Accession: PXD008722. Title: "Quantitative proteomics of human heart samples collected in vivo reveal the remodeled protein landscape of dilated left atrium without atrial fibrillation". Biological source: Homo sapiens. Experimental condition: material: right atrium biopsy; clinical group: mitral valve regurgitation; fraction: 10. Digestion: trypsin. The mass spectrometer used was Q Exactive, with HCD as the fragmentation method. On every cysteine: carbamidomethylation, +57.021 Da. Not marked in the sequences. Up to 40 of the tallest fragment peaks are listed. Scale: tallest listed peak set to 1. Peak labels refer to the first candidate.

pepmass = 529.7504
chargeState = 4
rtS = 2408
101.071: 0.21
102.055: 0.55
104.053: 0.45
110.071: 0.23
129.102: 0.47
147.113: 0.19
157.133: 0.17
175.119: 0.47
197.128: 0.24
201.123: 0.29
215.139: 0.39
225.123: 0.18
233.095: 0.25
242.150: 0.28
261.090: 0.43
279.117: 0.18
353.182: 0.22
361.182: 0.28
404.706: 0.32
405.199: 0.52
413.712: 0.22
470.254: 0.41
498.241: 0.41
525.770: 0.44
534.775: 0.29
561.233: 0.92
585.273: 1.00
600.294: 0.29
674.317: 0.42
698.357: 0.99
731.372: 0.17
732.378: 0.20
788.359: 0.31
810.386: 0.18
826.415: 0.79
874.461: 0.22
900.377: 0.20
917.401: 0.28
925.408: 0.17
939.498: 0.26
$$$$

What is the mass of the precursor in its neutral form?
2114.972 Da, where the mass equals 4 times (m/z − 1.00728).

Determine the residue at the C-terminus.
Arginine, i.e. R.

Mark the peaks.
175.119 = y1, 361.182 = y3, 498.241 = y4, 585.273 = y5, 698.357 = y6, 826.415 = y7, 413.712 = y7^2, 939.498 = y8, 470.254 = y8^2, 534.775 = y9^2, 600.294 = y10^2, 561.233 = b5, 674.317 = b6, 788.359 = b7, 917.401 = b8, 404.706 = y7-H2O^2, 405.199 = y7-NH3^2, 525.770 = y9-H2O^2, 900.377 = b8-NH3, 201.123 = internal LS, 233.095 = internal ME-CO, 242.150 = internal IQ, 261.090 = internal ME, 101.071 = imm. Q, 102.055 = imm. E, 104.053 = imm. M, 110.071 = imm. H

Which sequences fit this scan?
* KMEGDLNEMEIQLSHAN[Deamidated]R, probability 98%

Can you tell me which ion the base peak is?
m/z 585.273 = y5; the last 5 residues (SHANR), charge 1+.